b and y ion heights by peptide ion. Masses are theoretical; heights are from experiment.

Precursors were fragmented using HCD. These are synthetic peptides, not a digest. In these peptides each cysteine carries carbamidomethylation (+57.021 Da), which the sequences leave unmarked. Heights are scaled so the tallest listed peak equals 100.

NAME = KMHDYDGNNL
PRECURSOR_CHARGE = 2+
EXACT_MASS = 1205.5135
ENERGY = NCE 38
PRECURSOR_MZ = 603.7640
# m/z intensidade atribuição
132.102 42 y1
246.145 29 y2
260.143 45 b2
395.663 42 b6++
397.202 100 b3
481.195 27 b8++
512.229 99 b4
675.292 63 b5
790.319 81 b6
847.340 64 b7
961.383 91 b8
1075.426 20 b9

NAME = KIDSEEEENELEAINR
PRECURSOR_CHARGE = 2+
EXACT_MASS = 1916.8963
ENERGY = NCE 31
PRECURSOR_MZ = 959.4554
# m/z intensidade atribuição
175.119 33 y1
242.186 30 b2
289.162 60 y2
357.213 70 b3
402.246 39 y3
444.245 6 b4
473.283 99 y4
573.288 33 b5
602.326 74 y5
702.330 39 b6
715.410 60 y6
831.373 34 b7
844.452 43 y7
895.408 12 y15++
958.495 87 y8
960.416 46 b8
1074.459 11 b9
1087.538 93 y9
1203.501 27 b10
1216.580 99 y10
1316.585 19 b11
1345.623 86 y11
1445.628 27 b12
1474.666 29 y12
1516.665 21 b13
1561.698 74 y13
1629.749 14 b14
1676.725 100 y14
1743.792 4 b15
1789.809 25 y15

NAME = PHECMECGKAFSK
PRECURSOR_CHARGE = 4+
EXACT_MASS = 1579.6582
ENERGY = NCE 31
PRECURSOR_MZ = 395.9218
# m/z intensidade atribuição
147.113 40 y1
182.584 2 b3++
234.145 30 y2
235.119 100 b2
262.600 9 b4++
290.676 1 y5++
319.187 7 y6++
364.162 22 b3
381.213 17 y3
399.202 33 y7++
452.250 33 y4
463.724 12 y8++
524.192 51 b4
529.244 8 y9++
580.345 7 y5
600.733 3 b10++
637.367 28 y6
655.233 10 b5
784.275 2 b6
797.397 8 y7
926.440 3 y8
1001.327 2 b8

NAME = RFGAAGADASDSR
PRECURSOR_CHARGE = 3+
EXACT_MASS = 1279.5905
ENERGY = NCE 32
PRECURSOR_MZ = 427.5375
# m/z intensidade atribuição
175.119 16 y1
232.609 2 y4++
252.140 4 b5++
262.151 84 y2
280.651 4 b6++
304.177 1 b2
316.169 2 b7++
361.198 6 b3
377.178 27 y3
432.235 43 b4
464.210 72 y4
503.272 34 b5
535.247 48 y5
560.294 100 b6
631.331 21 b7
650.274 47 y6
721.311 4 y7
746.358 47 b8
778.333 5 y8
817.395 2 b9

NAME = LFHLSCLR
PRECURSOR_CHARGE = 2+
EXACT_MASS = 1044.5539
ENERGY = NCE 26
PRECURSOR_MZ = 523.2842
# m/z intensidade atribuição
175.119 2 y1
261.160 3 b2
288.203 1 y2
393.208 100 y6++
398.219 23 b3
448.234 3 y3
466.742 20 y7++
511.303 5 b4
535.266 27 y4
598.335 1 b5
648.350 32 y5
758.365 1 b6
785.409 19 y6
871.449 1 b7

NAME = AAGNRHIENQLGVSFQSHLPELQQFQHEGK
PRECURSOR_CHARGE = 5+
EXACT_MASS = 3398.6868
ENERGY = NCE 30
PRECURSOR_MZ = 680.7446
# m/z intensidade atribuição
143.081 9 b2
147.113 13 y1
200.103 5 b3
204.134 22 y2
304.157 16 b6++
333.177 11 y3
360.699 11 b7++
373.185 8 y6++
425.220 28 b8++
470.236 48 y4
470.247 48 b5
482.241 35 b9++
501.244 4 y8++
532.274 25 b15+++
546.271 100 b10++
598.294 20 y5
602.813 27 b11++
607.306 45 b6
622.307 6 y10++
631.323 49 b12++
649.658 6 b18+++
670.833 40 y11++
680.669 11 y17+++
680.858 84 b13++
687.352 12 b19+++
713.692 4 y18+++
720.390 19 b7
724.374 21 b14++
727.375 16 y12++
745.363 42 y6
762.717 13 b21+++
800.412 6 b22+++
839.421 23 y14++
849.433 20 b8
873.421 23 y7
903.450 8 y15++
905.453 8 b17++
963.476 17 b9
973.983 5 b18++
977.490 6 y25+++
977.493 6 b26+++
1001.480 12 y8
1020.500 18 y17++
1030.525 7 b19++
1091.534 4 b10
1098.545 10 y19++
1114.564 9 y9
1143.572 10 b21++
1204.618 6 b11
1340.659 29 y11
1453.743 4 y12

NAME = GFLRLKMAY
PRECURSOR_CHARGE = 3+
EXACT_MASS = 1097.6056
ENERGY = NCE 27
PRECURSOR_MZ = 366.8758
# m/z intensidade atribuição
182.081 42 y1
205.097 6 b2
253.118 16 y2
358.234 3 b6++
391.223 4 y6++
423.755 2 b7++
447.765 100 y7++
459.273 7 b8++
474.282 2 b4
512.254 2 y4
521.299 11 y8++
625.338 1 y5
715.461 4 b6

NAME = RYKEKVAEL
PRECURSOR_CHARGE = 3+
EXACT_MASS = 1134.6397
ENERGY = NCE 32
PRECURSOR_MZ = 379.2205
# m/z intensidade atribuição
132.102 100 y1
289.158 11 b4++
320.172 37 b2
344.697 9 y6++
353.206 47 b5++
402.740 34 b6++
431.250 16 y4
438.259 56 b7++
448.267 35 b3
502.780 51 b8++
577.309 49 b4
705.404 42 b5
804.473 12 b6

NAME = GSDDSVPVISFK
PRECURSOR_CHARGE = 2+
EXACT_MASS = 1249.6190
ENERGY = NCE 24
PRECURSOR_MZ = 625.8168
# m/z intensidade atribuição
145.061 5 b2
147.113 2 y1
260.088 4 b3
294.181 3 y2
345.713 1 y6++
375.115 10 b4
381.213 14 y3
395.247 1 y7++
438.763 1 y8++
462.147 6 b5
494.297 5 y4
496.277 1 y9++
553.790 1 y10++
561.215 14 b6
593.366 1 y5
597.306 1 y11++
658.268 1 b7
690.419 100 y6
757.336 1 b8
789.487 13 y7
870.420 2 b9
876.519 13 y8
957.452 1 b10
991.546 8 y9
1104.521 1 b11
1106.573 6 y10